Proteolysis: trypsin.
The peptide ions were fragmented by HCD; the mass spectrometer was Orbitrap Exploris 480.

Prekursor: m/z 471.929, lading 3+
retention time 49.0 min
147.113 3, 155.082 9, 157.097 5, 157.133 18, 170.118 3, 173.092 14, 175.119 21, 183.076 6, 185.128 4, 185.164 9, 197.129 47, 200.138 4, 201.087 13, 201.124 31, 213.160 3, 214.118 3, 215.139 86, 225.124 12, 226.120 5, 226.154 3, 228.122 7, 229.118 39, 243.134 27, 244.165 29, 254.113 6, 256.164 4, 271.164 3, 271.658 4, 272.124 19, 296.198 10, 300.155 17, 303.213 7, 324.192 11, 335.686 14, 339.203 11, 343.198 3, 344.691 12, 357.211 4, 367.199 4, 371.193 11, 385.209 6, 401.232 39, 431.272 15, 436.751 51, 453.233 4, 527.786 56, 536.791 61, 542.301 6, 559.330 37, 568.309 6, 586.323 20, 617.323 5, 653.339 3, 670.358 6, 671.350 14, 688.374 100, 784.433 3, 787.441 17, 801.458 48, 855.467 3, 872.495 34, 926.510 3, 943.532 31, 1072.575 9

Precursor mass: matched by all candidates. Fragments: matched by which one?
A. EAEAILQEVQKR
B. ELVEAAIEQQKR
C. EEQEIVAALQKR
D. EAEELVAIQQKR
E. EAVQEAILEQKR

Answer: B

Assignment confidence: 99%
Identified fragments: 157.133: int. AI-CO | 173.092: int. EA-CO | 175.119: y1 | 183.076: int. EA-H2O | 185.128: int. AI | 185.164: int. LV-CO | 201.087: int. EA | 201.124: int. VE-CO | 213.160: int. LV | 215.139: a2 | 225.124: b2-H2O | 229.118: int. VE | 243.134: b2 | 254.113: int. EAA-H2O | 256.164: int. AAI | 271.658: y4-NH3(2+) | 272.124: int. EAA | 300.155: int. VEA | 303.213: y2 | 324.192: b3-H2O | 335.686: y5-H2O(2+) | 344.691: y5(2+) | 371.193: int. IEQ | 385.209: int. EAAI | 401.232: y6(2+) | 431.272: y3 | 436.751: y7(2+) | 453.233: b4-H2O | 527.786: y9-H2O(2+) | 536.791: y9(2+) | 542.301: y4-NH3 | 559.330: y4 | 586.323: y10(2+) | 670.358: y5-H2O | 671.350: y5-NH3 | 688.374: y5 | 784.433: y6-NH3 | 801.458: y6 | 855.467: y7-NH3 | 872.495: y7 | 926.510: y8-NH3 | 943.532: y8 | 1072.575: y9